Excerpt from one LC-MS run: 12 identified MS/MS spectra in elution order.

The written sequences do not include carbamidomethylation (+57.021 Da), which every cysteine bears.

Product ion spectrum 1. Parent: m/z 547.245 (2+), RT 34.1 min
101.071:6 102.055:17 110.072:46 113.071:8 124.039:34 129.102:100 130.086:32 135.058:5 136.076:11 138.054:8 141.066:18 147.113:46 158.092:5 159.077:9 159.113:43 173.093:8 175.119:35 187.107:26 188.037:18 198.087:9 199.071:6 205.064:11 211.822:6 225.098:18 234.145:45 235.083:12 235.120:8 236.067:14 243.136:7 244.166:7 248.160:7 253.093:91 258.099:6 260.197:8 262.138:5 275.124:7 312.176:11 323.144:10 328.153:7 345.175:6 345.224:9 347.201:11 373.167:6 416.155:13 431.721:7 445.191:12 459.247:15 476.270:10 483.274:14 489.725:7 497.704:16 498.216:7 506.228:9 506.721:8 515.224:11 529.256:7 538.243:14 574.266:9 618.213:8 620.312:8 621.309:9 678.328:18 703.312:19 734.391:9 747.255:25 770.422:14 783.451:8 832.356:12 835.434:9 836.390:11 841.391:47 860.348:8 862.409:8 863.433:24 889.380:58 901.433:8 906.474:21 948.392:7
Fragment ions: 147.113: y1 +K, 234.145: y2 +S, 476.270: y4 +EI, 678.328: y6 +SD, 841.391: y7 +Y, 489.725: y8(2+) +H, 253.093: b2 +DH, 416.155: b3 +Y, 618.213: b5 +SD, 747.255: b6 +E, 129.102: y1-H2O, 130.086: y1-NH3, 459.247: y4-NH3, 574.266: y5-NH3, 235.083: b2-H2O, 225.098: a2, 445.191: SDEI internal, 102.055: imm E, 110.072: imm H, 136.076: imm Y
Best match: DHYSDEISK
Confidence: very high, 99%

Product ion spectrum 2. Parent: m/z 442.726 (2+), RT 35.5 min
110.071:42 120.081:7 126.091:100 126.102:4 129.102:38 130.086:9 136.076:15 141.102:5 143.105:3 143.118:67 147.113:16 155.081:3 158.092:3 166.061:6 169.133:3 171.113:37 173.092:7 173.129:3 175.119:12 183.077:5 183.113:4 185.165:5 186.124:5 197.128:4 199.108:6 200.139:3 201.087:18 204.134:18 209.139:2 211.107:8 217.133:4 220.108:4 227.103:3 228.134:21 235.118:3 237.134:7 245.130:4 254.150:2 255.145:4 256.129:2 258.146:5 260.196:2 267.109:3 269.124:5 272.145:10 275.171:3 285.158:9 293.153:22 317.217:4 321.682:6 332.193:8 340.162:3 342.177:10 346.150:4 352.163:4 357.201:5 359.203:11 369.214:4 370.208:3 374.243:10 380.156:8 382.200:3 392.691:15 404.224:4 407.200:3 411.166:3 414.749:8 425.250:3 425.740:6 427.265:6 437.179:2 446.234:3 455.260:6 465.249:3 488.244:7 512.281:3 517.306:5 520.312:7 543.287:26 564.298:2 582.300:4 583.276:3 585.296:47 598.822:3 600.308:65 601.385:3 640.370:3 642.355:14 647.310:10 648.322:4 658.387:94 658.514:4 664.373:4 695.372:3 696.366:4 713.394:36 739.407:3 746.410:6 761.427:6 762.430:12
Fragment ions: 175.119: y1 +R, 359.203: y3 +SP, 488.244: y4 +E, 585.296: y5 +P, 293.153: y5(2+), 201.087: b2 +EA, 158.092: y1-NH3, 255.145: y2-NH3, 342.177: y3-NH3, 183.077: b2-H2O, 173.092: a2
Best match: EAVPESPR
Confidence: high, 90%
Another precursor seems to contribute: KPAEHPFISAAR, 3+, precursor 441.91. Ions: 404.224: y4, 517.306: y5, 664.373: y6, 761.427: y7

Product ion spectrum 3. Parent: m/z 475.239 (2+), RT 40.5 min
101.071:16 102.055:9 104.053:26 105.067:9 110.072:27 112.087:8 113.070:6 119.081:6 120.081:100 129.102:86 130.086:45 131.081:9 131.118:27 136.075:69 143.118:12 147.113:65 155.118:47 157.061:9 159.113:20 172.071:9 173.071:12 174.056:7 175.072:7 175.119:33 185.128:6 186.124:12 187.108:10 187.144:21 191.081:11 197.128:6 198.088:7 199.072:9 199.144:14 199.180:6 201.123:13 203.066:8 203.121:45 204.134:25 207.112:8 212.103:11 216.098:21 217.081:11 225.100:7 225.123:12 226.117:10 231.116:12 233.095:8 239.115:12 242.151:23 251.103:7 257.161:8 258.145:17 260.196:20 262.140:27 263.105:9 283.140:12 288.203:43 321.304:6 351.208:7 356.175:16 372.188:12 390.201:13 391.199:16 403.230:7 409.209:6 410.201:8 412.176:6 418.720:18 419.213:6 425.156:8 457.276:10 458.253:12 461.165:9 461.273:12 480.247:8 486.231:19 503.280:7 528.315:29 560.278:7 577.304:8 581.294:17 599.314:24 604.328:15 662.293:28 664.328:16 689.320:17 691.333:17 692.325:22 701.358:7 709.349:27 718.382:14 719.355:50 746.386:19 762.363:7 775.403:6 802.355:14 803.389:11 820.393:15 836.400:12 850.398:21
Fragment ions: 147.113: y1 +K, 262.140: y2 +D, 390.201: y3 +Q, 503.280: y4 +I, 604.328: y5 +T, 719.355: y6 +D, 850.398: y7 +M, 231.116: b2 +VM, 560.278: b5 +DTI, 129.102: y1-H2O, 130.086: y1-NH3, 372.188: y3-H2O, 203.121: a2, 101.071: imm Q, 104.053: imm M
Best match: VMDTIQDK
Confidence: very high, 99%
Another precursor seems to contribute: LQQTAFDK, 2+, precursor 475.75. Ions: 242.151: b2, 409.209: y3, 480.247: y4, 581.294: y5, 709.349: y6

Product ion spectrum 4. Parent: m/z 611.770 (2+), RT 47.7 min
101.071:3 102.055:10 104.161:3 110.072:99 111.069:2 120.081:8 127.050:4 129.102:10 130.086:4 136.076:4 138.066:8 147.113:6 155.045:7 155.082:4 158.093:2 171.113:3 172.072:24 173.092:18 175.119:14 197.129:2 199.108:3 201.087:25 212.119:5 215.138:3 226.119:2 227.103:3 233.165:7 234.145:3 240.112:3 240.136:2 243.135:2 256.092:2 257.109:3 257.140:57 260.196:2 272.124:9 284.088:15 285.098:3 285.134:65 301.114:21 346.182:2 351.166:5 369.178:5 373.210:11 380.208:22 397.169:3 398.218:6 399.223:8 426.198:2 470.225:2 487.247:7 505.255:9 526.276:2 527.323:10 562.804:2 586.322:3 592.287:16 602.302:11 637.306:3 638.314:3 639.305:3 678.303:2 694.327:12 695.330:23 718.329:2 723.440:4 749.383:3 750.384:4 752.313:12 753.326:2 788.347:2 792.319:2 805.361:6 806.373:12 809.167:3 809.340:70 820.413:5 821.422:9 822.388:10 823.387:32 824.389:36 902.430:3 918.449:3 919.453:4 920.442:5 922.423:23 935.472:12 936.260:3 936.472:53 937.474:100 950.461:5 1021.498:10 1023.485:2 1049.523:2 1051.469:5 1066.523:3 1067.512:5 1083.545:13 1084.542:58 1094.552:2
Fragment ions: 175.119: y1 +R, 505.255: y4 +GCL, 592.287: y5 +S, 752.313: y6 +C, 809.340: y7 +G, 922.423: y8 +L, 1051.469: y9 +E, 172.072: b2 +GN, 301.114: b3 +E, 158.093: y1-NH3, 487.247: y4-H2O, 792.319: y7-NH3, 155.045: b2-NH3, 284.088: b3-NH3, 397.169: b4-NH3, 102.055: imm E
Best match: GNELGCSGCLR
Confidence: very high, 99%
Another precursor seems to contribute: AEAEAYVNPEK, 2+, precursor 610.79. Ions: 147.113: y1, 201.087: b2, 272.124: b3, 373.210: y3, 586.322: y5, 749.383: y6

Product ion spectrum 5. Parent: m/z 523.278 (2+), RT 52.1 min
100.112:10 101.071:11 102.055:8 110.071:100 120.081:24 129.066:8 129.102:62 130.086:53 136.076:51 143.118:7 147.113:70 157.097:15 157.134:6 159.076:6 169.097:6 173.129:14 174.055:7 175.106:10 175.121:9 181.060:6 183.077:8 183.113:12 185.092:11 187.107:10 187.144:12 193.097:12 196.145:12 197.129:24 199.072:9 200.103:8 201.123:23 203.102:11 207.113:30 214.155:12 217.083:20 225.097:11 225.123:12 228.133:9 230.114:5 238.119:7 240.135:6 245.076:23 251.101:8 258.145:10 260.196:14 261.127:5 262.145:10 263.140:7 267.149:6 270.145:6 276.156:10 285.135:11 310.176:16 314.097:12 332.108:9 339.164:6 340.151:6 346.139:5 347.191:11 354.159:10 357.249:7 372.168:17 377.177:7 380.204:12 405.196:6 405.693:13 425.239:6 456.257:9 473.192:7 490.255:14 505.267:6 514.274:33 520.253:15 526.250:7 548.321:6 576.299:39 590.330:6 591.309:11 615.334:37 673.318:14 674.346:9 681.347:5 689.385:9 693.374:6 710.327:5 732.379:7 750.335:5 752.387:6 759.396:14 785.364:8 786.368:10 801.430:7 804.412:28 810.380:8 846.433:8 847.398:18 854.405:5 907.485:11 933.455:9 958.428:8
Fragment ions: 147.113: y1 +K, 260.196: y2 +L, 490.255: y4 +DD, 732.379: y6 +EL, 846.433: y7 +N, 786.368: b7, 129.102: y1-H2O, 130.086: y1-NH3, 183.113: b2-NH3, 270.145: b5-NH3(2+), 514.274: p-H2O(2+), 102.055: imm E
Best match: KANELDDLK
Confidence: very high, 98%

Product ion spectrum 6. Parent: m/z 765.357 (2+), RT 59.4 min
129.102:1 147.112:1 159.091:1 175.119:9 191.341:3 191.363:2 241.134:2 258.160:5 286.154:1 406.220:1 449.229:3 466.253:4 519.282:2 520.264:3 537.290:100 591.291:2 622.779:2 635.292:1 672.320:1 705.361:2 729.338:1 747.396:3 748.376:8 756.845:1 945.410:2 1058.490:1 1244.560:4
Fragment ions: 147.112: y1 +K, 729.338: y6, 945.410: y8 +TD, 1058.490: y9 +I, 1244.560: y11 +GE, 622.779: y11(2+), 672.320: y12(2+) +V, 286.154: b2 +WV, 129.102: y1-H2O, 258.160: a2, 756.845: p-NH3(2+), 159.091: imm W
Best match: WVGEITDHCEGVK
Confidence: high, 90%

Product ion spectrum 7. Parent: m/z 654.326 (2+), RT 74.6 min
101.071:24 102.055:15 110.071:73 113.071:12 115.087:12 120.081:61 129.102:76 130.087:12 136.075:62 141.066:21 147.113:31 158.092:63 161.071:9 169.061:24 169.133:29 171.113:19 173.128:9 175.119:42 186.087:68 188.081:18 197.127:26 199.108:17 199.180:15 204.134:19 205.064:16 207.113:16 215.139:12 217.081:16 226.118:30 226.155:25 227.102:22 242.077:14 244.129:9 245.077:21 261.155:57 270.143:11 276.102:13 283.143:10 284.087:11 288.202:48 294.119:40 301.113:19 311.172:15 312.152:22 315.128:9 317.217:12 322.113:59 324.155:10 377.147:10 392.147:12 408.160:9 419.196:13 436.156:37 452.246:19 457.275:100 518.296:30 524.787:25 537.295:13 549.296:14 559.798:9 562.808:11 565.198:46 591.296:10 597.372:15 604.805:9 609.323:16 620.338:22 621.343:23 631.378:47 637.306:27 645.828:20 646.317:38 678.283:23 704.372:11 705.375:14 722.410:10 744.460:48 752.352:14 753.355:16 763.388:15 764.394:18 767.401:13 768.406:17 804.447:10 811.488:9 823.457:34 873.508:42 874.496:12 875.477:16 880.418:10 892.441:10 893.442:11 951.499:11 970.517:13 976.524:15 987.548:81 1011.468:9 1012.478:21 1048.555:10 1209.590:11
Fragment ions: 147.113: y1 +K, 204.134: y2 +G, 317.217: y3 +L, 609.323: y5 +YE, 722.410: y6 +L, 823.457: y7 +T, 1048.555: y9 +PQ, 524.787: y9(2+), 129.102: y1-H2O, 130.087: y1-NH3, 705.375: y6-NH3, 242.077: b3-H2O, 101.071: imm Q, 102.055: imm E, 136.075: imm Y
Best match: GDSPQTLYELGK
Confidence: high, 90%

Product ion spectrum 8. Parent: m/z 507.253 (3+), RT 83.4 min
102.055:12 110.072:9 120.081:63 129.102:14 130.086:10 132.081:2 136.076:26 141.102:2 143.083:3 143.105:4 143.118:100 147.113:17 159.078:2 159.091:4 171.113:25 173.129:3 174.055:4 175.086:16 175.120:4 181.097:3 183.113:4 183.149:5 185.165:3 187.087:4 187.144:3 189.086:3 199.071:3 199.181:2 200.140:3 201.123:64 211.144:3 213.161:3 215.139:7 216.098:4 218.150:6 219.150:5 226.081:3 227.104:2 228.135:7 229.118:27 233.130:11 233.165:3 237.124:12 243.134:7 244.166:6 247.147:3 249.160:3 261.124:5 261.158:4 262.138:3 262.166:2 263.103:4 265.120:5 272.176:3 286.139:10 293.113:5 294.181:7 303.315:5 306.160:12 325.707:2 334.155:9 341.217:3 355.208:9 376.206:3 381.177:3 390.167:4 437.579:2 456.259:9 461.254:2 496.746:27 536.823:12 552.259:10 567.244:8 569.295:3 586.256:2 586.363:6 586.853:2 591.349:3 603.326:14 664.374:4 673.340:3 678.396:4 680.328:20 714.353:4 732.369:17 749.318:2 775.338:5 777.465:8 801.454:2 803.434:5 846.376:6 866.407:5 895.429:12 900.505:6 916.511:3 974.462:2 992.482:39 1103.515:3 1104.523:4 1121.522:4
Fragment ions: 147.113: y1 +K, 218.150: y2 +A, 355.208: y3 +H, 456.259: y4 +T, 603.326: y5 +F, 732.369: y6 +E, 895.429: y7 +Y, 992.482: y8 +P, 496.746: y8(2+), 1121.522: y9 +E, 171.113: b2 +GL, 286.139: b3 +D, 129.102: y1-H2O, 130.086: y1-NH3, 200.140: y2-H2O, 201.123: y2-NH3, 714.353: y6-H2O, 974.462: y8-H2O, 1103.515: y9-H2O, 552.259: y9-H2O(2+), 143.118: a2, 215.139: IE-CO internal, 227.104: EP internal, 229.118: LD internal, 233.130: PY-CO internal, 243.134: IE internal, 261.124: PY internal, 265.120: YE-CO internal, 293.113: YE internal, 390.167: EPY internal, 775.338: PYEFTH internal, 102.055: imm E, 110.072: imm H, 120.081: imm F, 136.076: imm Y, 1104.523: y9-H2O+i
Best match: GLDIEPYEFTHAK
Confidence: very high, 99%

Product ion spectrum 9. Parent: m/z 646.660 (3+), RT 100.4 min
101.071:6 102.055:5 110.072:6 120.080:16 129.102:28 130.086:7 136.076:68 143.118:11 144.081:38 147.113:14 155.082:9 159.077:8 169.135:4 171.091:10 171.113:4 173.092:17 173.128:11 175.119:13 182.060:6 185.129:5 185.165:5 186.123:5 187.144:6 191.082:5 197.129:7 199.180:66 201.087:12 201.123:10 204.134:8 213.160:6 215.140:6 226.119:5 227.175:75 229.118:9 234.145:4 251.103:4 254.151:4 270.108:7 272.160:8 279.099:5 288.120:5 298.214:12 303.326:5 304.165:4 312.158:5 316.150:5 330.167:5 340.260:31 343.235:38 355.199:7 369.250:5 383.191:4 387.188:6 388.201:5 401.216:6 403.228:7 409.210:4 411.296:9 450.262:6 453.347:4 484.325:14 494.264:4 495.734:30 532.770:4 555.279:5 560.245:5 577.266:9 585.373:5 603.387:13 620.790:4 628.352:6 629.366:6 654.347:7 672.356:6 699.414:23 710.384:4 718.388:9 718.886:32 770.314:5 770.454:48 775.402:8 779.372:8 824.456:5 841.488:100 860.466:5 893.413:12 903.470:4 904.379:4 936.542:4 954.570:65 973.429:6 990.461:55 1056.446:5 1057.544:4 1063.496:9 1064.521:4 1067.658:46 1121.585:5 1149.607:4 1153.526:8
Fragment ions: 147.113: y1 +K, 204.134: y2 +G, 403.228: y4 +AQ, 779.372: y7 +DNF, 893.413: y8 +N, 990.461: y9 +P, 495.734: y9(2+), 1153.526: y10 +Y, 577.266: y10(2+), 201.087: b2 +AE, 288.120: b3 +S, 672.356: b7, 129.102: y1-H2O, 130.086: y1-NH3, 186.123: y2-H2O, 973.429: y9-NH3, 270.108: b3-H2O, 383.191: b4-H2O, 555.279: b6-H2O, 654.347: b7-H2O, 173.092: a2, 254.151: TAV-H2O internal, 272.160: TAV internal, 330.167: ESI internal, 101.071: imm Q, 102.055: imm E, 120.080: imm F, 136.076: imm Y
Best match: AESITAVLYPNDNFAQGK
Confidence: very high, 99%

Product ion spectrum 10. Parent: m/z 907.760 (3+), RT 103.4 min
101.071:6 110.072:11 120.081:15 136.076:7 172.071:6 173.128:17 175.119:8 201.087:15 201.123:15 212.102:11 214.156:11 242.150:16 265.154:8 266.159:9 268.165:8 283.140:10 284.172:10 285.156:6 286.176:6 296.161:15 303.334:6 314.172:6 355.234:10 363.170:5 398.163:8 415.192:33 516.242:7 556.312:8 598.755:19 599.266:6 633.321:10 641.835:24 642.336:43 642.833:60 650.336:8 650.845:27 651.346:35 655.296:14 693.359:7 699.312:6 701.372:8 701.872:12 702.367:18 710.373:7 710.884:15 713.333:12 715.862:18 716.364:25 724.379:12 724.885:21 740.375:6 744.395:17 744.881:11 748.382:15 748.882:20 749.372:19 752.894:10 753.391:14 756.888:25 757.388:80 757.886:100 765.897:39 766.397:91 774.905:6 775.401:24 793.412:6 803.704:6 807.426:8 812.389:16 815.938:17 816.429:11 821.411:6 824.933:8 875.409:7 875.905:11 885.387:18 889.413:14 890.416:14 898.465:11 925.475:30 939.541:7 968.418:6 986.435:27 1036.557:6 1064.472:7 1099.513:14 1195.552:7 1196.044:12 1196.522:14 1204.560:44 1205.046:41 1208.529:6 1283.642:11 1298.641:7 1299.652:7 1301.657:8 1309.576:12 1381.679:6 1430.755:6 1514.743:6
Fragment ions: 284.172: y2 +HK, 713.333: y5 +NEW, 885.387: y7 +GD, 986.435: y8 +T, 1099.513: y9 +I, 1204.560: y21(2+), 201.087: b2 +[Acetyl]-AS, 314.172: b3 +L, 968.418: y8-H2O, 1196.044: y21-NH3(2+), 296.161: b3-H2O, 286.176: a3, 110.072: imm H
Best match: [Acetyl]-ASLPGIDEHTTSEELITGDNEWHK
Confidence: high, 90%

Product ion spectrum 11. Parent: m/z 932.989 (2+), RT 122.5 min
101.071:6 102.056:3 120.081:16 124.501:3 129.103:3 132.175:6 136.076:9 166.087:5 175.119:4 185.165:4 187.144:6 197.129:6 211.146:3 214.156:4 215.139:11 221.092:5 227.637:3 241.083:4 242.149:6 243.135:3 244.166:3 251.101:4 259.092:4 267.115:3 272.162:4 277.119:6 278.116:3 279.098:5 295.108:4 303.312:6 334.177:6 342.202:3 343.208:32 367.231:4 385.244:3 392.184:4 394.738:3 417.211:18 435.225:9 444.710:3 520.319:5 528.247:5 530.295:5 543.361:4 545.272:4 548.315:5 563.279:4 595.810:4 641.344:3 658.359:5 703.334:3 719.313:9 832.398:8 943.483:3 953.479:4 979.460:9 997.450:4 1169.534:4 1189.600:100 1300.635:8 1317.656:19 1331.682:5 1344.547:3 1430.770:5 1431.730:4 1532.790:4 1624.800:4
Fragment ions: 175.119: y1 +R, 343.208: y3 +PA, 719.313: y6 +TCD, 832.398: y7 +I, 979.460: y8 +F, 1189.600: y10 +PL, 1317.656: y11 +Q, 221.092: b2 +YG, 334.177: b3 +I, 435.225: b4 +T, 548.315: b5 +L, 1300.635: y11-NH3, 417.211: b4-H2O, 530.295: b5-H2O, 658.359: b6-H2O, 187.144: IT-CO internal, 197.129: IT-H2O internal, 211.146: PL internal, 214.156: LQ-CO internal, 215.139: IT internal, 242.149: LQ internal, 272.162: GIT internal, 385.244: GITL internal, 101.071: imm Q, 120.081: imm F, 136.076: imm Y
Best match: YGITLQPLFITCDPAR
Confidence: very high, 99%

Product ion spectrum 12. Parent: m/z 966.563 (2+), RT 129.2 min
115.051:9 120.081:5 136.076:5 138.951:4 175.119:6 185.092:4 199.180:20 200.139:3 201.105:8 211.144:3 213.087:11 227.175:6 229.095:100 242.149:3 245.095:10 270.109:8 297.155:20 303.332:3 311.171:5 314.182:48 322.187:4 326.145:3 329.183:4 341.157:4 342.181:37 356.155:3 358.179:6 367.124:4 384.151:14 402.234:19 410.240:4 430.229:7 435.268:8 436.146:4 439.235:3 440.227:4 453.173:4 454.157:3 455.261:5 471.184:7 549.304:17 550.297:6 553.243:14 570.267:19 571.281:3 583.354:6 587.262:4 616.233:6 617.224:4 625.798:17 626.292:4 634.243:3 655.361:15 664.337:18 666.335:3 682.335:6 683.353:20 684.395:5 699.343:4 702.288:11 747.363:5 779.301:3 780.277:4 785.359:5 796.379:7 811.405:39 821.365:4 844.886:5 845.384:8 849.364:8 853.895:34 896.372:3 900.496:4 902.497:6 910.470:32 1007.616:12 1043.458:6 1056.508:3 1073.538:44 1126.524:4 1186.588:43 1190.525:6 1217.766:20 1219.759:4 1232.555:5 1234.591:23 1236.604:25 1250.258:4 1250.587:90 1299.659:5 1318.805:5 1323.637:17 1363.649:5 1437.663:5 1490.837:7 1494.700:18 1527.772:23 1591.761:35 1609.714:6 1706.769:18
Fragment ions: 175.119: y1 +R, 583.354: y5, 684.395: y6 +T, 1007.616: y9 +PII, 1217.766: y11 +PL, 1318.805: y12 +T, 1490.837: y14 +GD, 242.149: b3 +GAI, 329.183: b4 +S, 311.171: b4-H2O
Best match: GAISLGDTPLPIITPTLPR
Confidence: high, 90%

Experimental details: Proteins were digested with trypsin. Method used for fragmentation: HCD.